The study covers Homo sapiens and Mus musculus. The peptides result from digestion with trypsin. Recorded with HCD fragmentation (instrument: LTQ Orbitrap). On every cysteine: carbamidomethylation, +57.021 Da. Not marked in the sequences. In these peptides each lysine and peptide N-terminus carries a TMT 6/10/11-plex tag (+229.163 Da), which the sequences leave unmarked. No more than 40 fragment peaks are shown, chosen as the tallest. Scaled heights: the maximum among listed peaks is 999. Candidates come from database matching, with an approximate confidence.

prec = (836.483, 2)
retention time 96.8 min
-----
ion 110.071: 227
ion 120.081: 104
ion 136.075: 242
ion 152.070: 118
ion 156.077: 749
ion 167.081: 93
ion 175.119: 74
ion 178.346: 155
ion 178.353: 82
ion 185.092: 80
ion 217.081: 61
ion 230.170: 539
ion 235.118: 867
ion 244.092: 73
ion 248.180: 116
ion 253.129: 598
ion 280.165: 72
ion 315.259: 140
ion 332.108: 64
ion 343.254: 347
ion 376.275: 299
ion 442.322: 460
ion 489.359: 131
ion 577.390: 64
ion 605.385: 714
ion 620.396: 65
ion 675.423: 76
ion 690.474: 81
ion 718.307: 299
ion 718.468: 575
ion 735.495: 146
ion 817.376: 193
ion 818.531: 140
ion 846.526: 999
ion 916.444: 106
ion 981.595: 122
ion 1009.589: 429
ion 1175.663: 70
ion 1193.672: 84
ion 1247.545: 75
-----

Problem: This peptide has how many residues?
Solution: Peptide length = 12 residues.

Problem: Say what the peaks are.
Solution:
- 846.526: b5
- 235.118: y2-H2O
- 156.077: y1
- 605.385: b3
- 253.129: y2
- 718.468: b4
- 230.170: intact tag
- 442.322: b2
- 1009.589: b6
- 343.254: b1
- 136.075: immonium Y
- 110.071: immonium H
- 315.259: a1
- 818.531: a5
- 981.595: a6
- 167.081: int. PS-H2O
- 1193.672: b8
- 690.474: a4
- 185.092: int. PS
- 1175.663: b8-H2O
- 577.390: a3

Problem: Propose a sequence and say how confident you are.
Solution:
  IVYLQYPSLIPH (prob. 99%)

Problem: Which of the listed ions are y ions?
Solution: y1 and y2.